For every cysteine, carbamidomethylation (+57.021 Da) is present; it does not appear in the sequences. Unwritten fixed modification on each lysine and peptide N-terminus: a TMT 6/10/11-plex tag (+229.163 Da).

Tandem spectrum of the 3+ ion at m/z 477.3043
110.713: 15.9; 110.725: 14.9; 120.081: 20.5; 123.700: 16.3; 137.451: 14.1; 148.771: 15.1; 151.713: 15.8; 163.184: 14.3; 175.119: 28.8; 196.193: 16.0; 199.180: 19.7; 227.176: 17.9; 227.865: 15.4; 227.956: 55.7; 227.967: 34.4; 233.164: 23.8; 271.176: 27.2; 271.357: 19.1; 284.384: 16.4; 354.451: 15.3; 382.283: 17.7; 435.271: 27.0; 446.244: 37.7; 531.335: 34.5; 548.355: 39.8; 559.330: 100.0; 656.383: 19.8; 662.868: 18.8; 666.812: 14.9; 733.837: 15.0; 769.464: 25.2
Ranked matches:
1. ESLPLLIFLR (prob. 99%)
Monoisotopic mass: 1428.8907 Da
Precursor error: +0.2 ppm
Bonds covered: 7 of 9
Organism: Drosophila melanogaster
Precursor neutral mass: 1428.891 Da
Residues whose order the peaks leave open: E1-S2, F8-L9
Peak labels: imm F at 120.081, y1 at 175.119, internal-LL-CO at 199.180, internal-LL at 227.176, y2-NH3 at 271.176, y3 at 435.271, b2 at 446.244, a3 at 531.335, y4 at 548.355, b3 at 559.330, b4 at 656.383, b5 at 769.464

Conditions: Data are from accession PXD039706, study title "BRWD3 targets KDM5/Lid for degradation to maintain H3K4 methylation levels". The sample comes from Drosophila melanogaster. Experimental condition: material: embryos; time: 18-24 h after egg laying; extract: anti-HA immunoprecipitation; mixed conditions: BRWD3-HA IP and Oregon-R control IP, 3 replicates each. Digestion was done with trypsin. Setup: Orbitrap Fusion, HCD.